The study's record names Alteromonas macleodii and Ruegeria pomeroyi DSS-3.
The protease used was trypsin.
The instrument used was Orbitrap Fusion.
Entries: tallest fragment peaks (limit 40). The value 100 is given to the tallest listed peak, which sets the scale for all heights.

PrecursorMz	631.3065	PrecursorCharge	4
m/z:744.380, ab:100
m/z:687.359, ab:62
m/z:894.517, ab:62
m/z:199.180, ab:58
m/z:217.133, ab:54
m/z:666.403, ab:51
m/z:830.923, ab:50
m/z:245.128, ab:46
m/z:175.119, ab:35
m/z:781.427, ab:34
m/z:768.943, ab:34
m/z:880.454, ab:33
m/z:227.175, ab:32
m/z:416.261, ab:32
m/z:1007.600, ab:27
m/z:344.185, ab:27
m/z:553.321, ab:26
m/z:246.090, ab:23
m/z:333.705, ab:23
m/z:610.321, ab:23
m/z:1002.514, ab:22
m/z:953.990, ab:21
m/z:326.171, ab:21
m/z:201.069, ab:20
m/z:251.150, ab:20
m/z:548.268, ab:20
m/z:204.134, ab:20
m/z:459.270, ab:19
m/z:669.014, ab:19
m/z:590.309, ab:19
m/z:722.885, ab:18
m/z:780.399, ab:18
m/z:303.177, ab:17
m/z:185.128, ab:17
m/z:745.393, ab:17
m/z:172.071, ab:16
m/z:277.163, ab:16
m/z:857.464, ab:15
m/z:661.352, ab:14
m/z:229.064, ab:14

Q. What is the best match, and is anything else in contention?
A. MNGDTPFVTDEGNHILDLHLQR (99%)

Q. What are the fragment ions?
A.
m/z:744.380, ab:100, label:?
m/z:687.359, ab:62, label:?
m/z:894.517, ab:62, label:y7
m/z:199.180, ab:58, label:internal-IL-CO
m/z:217.133, ab:54, label:internal-PF-CO
m/z:666.403, ab:51, label:y5
m/z:830.923, ab:50, label:y14++
m/z:245.128, ab:46, label:internal-PF
m/z:175.119, ab:35, label:y1
m/z:781.427, ab:34, label:y6
m/z:768.943, ab:34, label:?
m/z:880.454, ab:33, label:y15++
m/z:227.175, ab:32, label:internal-IL
m/z:416.261, ab:32, label:y3
m/z:1007.600, ab:27, label:y8
m/z:344.185, ab:27, label:?
m/z:553.321, ab:26, label:y4
m/z:246.090, ab:23, label:b2
m/z:333.705, ab:23, label:y5++
m/z:610.321, ab:23, label:?
m/z:1002.514, ab:22, label:y17++
m/z:953.990, ab:21, label:y16++
m/z:326.171, ab:21, label:?
m/z:201.069, ab:20, label:?
m/z:251.150, ab:20, label:internal-HI
m/z:548.268, ab:20, label:?
m/z:204.134, ab:20, label:?
m/z:459.270, ab:19, label:?
m/z:669.014, ab:19, label:?
m/z:590.309, ab:19, label:?
m/z:722.885, ab:18, label:y12++
m/z:780.399, ab:18, label:y13++
m/z:303.177, ab:17, label:y2
m/z:185.128, ab:17, label:?
m/z:745.393, ab:17, label:?
m/z:172.071, ab:16, label:internal-NG
m/z:277.163, ab:16, label:y4++
m/z:857.464, ab:15, label:?
m/z:661.352, ab:14, label:?
m/z:229.064, ab:14, label:b2-NH3

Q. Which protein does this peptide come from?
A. Ribose-5-phosphate isomerase A (rpiA, Q5LTT5, Ruegeria pomeroyi), residues 173 to 194.

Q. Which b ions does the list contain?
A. b2.

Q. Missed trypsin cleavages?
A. No missed cleavages.